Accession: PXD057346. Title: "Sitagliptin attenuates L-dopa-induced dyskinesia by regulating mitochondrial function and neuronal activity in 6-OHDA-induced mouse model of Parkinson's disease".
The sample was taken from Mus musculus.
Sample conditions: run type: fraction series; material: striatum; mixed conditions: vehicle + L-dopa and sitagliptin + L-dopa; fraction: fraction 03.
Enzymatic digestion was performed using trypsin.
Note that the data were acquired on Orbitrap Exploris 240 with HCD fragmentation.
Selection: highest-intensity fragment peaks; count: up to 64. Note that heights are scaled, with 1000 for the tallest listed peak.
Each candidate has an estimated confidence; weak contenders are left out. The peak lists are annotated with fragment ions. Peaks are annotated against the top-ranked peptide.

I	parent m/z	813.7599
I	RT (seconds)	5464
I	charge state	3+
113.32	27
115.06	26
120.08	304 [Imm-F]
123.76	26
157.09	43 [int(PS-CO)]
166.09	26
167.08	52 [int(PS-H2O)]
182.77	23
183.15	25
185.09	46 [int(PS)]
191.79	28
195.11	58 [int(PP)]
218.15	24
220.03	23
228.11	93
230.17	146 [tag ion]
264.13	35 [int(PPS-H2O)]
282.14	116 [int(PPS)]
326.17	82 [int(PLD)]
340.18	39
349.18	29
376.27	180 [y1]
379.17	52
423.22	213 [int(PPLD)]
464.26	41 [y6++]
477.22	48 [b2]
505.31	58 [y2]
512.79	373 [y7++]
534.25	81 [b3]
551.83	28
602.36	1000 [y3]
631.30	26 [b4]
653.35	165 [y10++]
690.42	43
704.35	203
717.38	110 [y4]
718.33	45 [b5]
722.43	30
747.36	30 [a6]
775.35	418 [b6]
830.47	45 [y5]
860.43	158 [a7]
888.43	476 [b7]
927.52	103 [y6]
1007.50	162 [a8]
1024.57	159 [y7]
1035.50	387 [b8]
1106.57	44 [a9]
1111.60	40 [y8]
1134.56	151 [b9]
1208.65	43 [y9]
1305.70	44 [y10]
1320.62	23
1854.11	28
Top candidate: (tmt)-SC(cam)GPSGLFVPPSPPLDPEK(tmt)
Estimated confidence: high, 99%
Calculated monoisotopic mass: 2438.2921 Da | Bond coverage: 17 of 18 | From protein: NAD-dependent protein lipoamidase sirtuin-4, mitochondrial (Sirt4, Q8R216) | Order not fixed by the main ion series: S1-C2